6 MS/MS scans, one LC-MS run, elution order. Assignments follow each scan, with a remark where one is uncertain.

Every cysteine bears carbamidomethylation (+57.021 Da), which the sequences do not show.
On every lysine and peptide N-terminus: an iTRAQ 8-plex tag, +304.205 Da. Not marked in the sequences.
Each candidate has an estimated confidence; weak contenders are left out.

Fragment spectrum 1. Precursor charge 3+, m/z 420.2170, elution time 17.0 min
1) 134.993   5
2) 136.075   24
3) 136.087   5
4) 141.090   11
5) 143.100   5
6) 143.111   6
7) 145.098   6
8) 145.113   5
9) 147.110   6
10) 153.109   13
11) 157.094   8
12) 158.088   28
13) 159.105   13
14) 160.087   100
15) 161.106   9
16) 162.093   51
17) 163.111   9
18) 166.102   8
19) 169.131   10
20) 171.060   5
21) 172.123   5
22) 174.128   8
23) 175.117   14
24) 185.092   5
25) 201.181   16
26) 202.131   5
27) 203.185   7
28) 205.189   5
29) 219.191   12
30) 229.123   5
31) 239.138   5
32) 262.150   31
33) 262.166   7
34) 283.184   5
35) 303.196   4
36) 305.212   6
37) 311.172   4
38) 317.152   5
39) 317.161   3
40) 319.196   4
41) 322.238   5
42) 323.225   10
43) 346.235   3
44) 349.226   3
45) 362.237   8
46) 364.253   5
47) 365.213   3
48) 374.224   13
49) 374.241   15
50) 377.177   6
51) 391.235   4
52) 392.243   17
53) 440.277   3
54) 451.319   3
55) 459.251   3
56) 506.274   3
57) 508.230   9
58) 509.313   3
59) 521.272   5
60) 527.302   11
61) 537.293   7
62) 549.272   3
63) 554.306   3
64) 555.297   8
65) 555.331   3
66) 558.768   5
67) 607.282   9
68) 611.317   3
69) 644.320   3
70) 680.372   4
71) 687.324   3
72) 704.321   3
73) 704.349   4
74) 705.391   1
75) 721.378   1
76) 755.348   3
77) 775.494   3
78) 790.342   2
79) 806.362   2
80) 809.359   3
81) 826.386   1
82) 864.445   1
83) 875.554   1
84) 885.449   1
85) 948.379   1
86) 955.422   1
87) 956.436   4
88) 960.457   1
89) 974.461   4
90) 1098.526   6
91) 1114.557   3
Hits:
1. SYPVMDSR	0.85
Mods: only the fixed ones | Mass error: -3.1 ppm | Cleavages seen: 6 of 7 | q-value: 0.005 | Species: Mus musculus | Precursor neutral mass: 1257.629 Da
Peak assignments:
136.08 immonium Y
175.12 y(1)
262.15 y(2)
305.21 tag ion
364.25 a(1)
377.18 y(3)
392.24 b(1)
537.29 b(2)-H2O
607.28 y(5)
687.32 y(6)-NH3
704.35 y(6)
864.45 b(5)-H2O

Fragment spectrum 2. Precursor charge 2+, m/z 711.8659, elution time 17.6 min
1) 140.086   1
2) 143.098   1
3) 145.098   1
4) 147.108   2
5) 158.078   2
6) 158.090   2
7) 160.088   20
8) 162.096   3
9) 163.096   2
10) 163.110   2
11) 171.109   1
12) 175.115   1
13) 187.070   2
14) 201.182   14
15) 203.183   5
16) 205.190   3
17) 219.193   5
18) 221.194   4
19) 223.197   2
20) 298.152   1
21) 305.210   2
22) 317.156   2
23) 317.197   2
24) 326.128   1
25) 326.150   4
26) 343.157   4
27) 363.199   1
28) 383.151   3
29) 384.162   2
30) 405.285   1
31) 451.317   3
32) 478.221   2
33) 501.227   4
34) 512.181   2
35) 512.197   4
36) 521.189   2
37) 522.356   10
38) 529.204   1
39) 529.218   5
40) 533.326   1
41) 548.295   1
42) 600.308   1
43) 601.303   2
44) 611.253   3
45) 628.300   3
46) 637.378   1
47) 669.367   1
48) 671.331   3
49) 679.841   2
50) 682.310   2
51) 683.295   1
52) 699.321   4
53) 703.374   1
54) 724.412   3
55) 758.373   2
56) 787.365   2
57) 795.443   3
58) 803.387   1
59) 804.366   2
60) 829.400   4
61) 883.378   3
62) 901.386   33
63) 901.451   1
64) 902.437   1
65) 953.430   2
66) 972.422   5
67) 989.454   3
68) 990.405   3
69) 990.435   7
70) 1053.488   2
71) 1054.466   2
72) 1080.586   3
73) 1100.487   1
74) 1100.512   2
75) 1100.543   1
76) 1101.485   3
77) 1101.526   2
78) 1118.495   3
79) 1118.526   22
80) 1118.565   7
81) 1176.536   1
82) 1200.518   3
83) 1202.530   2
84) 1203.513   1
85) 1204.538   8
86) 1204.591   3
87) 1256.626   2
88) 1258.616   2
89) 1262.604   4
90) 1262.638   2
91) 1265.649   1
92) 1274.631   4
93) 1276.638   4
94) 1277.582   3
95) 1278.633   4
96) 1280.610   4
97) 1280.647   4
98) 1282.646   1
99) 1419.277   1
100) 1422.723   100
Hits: none found
Precursor neutral mass: 1421.717 Da

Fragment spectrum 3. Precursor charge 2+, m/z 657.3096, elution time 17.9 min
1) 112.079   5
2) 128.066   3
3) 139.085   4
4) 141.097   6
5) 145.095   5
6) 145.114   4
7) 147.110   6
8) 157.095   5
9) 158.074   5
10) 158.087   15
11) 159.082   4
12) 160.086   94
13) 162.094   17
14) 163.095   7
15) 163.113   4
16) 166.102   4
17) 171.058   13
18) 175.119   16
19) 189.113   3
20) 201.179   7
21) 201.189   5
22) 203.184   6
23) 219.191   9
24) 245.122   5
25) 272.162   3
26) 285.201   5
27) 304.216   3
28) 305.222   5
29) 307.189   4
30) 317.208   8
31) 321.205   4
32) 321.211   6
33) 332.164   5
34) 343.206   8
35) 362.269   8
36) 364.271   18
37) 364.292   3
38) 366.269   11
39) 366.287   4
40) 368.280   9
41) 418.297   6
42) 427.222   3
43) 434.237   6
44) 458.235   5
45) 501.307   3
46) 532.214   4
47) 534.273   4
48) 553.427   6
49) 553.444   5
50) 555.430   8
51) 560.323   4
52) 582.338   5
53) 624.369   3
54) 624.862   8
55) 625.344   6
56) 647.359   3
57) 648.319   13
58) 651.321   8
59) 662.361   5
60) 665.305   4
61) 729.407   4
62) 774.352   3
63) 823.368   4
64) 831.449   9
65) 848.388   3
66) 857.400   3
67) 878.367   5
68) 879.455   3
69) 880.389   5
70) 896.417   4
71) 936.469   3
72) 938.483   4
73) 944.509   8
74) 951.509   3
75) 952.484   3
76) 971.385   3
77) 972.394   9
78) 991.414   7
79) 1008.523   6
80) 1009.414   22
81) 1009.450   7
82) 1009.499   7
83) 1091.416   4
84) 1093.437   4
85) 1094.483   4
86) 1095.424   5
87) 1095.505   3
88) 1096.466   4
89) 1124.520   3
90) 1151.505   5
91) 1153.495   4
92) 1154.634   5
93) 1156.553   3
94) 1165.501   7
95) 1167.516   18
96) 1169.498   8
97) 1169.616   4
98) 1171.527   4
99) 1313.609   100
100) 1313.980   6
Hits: unidentified
Precursor neutral mass: 1312.605 Da

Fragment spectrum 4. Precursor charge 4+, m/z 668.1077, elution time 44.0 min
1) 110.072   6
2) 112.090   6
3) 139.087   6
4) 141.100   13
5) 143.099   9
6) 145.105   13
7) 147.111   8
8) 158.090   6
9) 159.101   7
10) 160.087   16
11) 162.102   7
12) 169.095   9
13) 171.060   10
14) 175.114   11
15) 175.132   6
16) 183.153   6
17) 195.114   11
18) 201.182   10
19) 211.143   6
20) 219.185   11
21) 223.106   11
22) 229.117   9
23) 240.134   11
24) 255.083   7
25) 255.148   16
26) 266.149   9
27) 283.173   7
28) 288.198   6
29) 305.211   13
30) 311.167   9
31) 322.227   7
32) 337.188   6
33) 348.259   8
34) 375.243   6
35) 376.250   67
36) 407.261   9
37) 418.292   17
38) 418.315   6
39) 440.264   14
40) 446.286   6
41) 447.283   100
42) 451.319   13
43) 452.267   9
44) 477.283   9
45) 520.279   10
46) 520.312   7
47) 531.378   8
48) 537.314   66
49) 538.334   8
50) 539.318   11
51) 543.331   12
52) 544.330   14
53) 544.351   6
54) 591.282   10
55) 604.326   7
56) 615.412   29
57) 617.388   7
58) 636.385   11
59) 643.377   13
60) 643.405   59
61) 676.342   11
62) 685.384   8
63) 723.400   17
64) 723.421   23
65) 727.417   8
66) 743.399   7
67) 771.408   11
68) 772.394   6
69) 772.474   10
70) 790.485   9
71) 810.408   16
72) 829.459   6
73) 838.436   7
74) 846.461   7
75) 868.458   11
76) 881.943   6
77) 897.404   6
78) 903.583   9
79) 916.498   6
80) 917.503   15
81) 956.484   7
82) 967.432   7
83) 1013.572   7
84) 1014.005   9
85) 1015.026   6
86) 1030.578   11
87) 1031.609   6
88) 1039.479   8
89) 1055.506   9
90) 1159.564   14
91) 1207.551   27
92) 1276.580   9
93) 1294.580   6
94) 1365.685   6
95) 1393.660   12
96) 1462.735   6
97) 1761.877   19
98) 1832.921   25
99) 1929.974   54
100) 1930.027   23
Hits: unassigned
Precursor neutral mass: 2668.402 Da

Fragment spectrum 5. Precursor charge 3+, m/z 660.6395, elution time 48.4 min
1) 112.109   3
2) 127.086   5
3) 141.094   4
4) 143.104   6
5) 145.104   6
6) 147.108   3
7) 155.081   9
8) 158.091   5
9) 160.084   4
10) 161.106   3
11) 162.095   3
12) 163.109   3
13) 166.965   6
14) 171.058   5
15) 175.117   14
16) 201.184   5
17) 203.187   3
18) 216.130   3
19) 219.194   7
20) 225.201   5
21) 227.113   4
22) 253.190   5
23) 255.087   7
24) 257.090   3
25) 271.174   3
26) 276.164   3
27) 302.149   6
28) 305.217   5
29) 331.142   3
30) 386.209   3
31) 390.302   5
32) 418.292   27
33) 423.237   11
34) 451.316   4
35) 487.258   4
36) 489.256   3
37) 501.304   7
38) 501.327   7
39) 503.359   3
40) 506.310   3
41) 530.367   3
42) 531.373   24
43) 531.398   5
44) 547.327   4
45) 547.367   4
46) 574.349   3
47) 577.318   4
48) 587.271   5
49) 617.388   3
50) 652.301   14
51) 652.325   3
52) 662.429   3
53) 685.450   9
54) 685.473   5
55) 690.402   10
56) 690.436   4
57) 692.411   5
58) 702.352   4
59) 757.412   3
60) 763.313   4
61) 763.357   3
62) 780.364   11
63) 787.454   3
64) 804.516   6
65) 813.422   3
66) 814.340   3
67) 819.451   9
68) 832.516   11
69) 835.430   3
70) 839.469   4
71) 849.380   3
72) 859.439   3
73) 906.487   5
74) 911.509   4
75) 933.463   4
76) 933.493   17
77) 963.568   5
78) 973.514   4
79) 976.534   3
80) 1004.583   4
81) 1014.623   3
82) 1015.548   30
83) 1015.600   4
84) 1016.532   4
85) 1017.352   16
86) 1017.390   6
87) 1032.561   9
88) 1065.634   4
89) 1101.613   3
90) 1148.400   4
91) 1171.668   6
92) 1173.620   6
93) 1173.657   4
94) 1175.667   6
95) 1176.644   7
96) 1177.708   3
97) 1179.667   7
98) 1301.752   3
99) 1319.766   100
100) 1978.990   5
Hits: no peptide assigned
Precursor neutral mass: 1978.897 Da

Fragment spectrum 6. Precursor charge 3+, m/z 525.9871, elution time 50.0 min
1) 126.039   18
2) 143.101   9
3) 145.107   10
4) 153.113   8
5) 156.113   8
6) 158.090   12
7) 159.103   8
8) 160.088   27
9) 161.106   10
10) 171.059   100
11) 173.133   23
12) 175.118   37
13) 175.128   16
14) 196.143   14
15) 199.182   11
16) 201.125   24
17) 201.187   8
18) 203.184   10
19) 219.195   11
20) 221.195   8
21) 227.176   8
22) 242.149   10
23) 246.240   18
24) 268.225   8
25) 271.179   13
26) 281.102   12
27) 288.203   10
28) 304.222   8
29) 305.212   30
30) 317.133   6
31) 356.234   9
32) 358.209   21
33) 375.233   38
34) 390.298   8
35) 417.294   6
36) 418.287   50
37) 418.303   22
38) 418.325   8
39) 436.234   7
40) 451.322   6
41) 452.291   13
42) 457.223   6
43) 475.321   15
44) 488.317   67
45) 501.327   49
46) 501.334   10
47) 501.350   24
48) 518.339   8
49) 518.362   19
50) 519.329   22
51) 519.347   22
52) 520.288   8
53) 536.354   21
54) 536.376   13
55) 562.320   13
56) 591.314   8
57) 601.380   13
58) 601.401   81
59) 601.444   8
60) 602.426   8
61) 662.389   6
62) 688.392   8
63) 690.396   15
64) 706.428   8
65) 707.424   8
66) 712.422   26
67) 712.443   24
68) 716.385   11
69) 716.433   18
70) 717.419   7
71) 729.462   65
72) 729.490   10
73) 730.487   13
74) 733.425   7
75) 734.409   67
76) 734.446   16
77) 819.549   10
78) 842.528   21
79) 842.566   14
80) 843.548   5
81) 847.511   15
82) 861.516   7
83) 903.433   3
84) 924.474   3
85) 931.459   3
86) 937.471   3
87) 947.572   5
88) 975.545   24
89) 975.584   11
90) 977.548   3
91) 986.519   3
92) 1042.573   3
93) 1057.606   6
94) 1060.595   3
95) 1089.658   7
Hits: unknown
Precursor neutral mass: 1574.939 Da

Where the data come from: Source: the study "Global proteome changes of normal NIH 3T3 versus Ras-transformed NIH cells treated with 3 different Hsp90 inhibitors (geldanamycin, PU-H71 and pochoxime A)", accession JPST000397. This sample is of Mus musculus origin. The protease here was trypsin. Instrument = TripleTOF 5600.